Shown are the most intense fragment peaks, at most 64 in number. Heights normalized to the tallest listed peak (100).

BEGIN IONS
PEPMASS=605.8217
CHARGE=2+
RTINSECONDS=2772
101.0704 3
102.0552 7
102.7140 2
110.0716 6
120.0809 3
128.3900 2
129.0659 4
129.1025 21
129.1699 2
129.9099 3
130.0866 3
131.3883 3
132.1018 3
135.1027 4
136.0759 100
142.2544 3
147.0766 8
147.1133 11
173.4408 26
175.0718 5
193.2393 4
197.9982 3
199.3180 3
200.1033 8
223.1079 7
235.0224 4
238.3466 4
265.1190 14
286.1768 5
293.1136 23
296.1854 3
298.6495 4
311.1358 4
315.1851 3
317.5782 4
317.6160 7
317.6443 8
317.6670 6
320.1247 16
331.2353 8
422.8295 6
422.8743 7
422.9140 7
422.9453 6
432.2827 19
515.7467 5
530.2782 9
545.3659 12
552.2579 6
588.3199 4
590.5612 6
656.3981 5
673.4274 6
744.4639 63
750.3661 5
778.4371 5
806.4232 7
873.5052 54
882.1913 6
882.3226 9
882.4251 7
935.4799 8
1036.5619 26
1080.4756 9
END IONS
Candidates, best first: {"SSYEAQITALK": "99%"}
Mods: none
Chemical formula: C53H87N13O19
Monoisotopic mass: 1209.6241 Da
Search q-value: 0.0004
Precursor neutral mass: 1209.629 Da
Annotation:
ion	m/z
y1	147.1133
y3	331.2353
y4	432.2827
y5	545.3659
y6	673.4274
y7	744.4639
y8	873.5052
y9	1036.5619
b2	175.0718
y1-H2O	129.1025
y1-NH3	130.0866
y6-NH3	656.3981
b3-H2O	320.1247
a2	147.0766
internal-AQ	200.1033
internal-YE-CO	265.1190
internal-ITA	286.1768
internal-YE	293.1136
Q immonium	101.0704
E immonium	102.0552
Y immonium	136.0759

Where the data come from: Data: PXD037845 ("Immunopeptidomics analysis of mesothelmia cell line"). Organism of origin: Homo sapiens. Take into account that no protease digestion was applied to these peptides. Instrument = Orbitrap Fusion.